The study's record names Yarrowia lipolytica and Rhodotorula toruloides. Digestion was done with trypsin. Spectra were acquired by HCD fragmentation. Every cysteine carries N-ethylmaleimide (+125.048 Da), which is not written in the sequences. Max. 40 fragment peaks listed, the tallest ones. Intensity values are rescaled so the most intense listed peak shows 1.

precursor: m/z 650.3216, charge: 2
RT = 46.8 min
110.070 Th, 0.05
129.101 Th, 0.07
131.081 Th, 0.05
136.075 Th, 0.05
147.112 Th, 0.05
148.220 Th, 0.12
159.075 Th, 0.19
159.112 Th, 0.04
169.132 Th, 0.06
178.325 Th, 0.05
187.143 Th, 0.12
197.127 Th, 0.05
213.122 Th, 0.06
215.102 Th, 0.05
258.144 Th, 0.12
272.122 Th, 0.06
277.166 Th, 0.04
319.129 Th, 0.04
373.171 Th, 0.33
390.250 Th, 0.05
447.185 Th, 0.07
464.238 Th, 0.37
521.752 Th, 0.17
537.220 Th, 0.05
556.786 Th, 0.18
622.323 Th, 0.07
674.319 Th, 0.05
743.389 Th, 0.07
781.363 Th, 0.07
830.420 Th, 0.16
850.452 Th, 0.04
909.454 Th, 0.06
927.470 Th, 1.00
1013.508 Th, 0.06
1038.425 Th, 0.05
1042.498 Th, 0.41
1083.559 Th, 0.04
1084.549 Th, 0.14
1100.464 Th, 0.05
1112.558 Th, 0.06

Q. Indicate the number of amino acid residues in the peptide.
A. 12 amino acid residues.

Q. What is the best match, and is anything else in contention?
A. TGVDPSMNTHLK [99%]

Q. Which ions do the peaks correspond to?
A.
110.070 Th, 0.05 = immonium H
129.101 Th, 0.07 = y1-H2O
131.081 Th, 0.05 = a2
136.075 Th, 0.05 = unassigned
147.112 Th, 0.05 = y1
148.220 Th, 0.12 = unassigned
159.075 Th, 0.19 = b2
159.112 Th, 0.04 = unassigned
169.132 Th, 0.06 = unassigned
178.325 Th, 0.05 = unassigned
187.143 Th, 0.12 = unassigned
197.127 Th, 0.05 = unassigned
213.122 Th, 0.06 = unassigned
215.102 Th, 0.05 = int VD
258.144 Th, 0.12 = b3
272.122 Th, 0.06 = int GVD
277.166 Th, 0.04 = unassigned
319.129 Th, 0.04 = unassigned
373.171 Th, 0.33 = b4
390.250 Th, 0.05 = unassigned
447.185 Th, 0.07 = unassigned
464.238 Th, 0.37 = y8^2
521.752 Th, 0.17 = y9^2
537.220 Th, 0.05 = unassigned
556.786 Th, 0.18 = unassigned
622.323 Th, 0.07 = unassigned
674.319 Th, 0.05 = unassigned
743.389 Th, 0.07 = y6
781.363 Th, 0.07 = unassigned
830.420 Th, 0.16 = y7
850.452 Th, 0.04 = unassigned
909.454 Th, 0.06 = y8-H2O
927.470 Th, 1.00 = y8
1013.508 Th, 0.06 = unassigned
1038.425 Th, 0.05 = unassigned
1042.498 Th, 0.41 = y9
1083.559 Th, 0.04 = unassigned
1084.549 Th, 0.14 = unassigned
1100.464 Th, 0.05 = unassigned
1112.558 Th, 0.06 = unassigned

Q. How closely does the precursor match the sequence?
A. The error is -0.2 ppm relative to the theoretical m/z of 650.3217.

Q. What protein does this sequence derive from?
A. RBR-type E3 ubiquitin transferase (FGENESH: predicted gene_9.93, A0A0K3CNY1, Rhodotorula toruloides), residues 154 to 165; the same sequence is also encoded elsewhere (other genes: 2).

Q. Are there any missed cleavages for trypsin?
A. Missed cleavages: none.